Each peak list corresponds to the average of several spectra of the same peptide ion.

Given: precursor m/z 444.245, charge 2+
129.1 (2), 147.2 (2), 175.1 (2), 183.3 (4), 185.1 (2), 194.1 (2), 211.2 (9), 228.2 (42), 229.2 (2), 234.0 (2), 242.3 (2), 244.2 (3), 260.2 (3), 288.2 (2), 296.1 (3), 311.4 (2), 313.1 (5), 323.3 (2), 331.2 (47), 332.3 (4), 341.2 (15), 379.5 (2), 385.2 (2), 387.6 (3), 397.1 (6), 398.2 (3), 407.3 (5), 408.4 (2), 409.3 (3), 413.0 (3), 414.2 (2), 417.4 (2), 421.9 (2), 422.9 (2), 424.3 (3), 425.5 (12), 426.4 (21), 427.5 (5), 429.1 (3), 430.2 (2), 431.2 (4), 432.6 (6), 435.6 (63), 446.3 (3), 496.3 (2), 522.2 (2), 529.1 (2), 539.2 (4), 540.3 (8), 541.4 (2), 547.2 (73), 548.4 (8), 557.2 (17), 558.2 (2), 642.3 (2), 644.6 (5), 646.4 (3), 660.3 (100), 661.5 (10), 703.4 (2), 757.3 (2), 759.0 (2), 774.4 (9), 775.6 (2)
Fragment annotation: 331.2 y3, 446.3 y4, 547.2 y5, 660.3 y6, 774.4 y7, 228.2 b2, 341.2 b3, 557.2 b5, 129.1 y1-H2O, 429.1 y4-NH3, 211.2 b2-NH3, 424.3 b4-H2O, 539.2 b5-H2O, 540.3 b5-NH3, 435.6 precursor-H2O++, 541.4 b5-NH3 M+1, 558.2 b5 M+1, 775.6 y7 M+1
Proposed sequence: LNITDPSK
Match probability: 0.99
Also possible: none
Share of listed intensity explained: 71%
Protein match: Probable NAD-specific glutamate dehydrogenase (gdh2, Q9USN5)
Position in protein: 764-771
Species: Schizosaccharomyces pombe
Residues whose order the peaks leave open: P6-K8

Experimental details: The sample was prepared from Schizosaccharomyces pombe. Fragmentation technique: CID. MS2 resolution: low (0.5 m/z tolerance).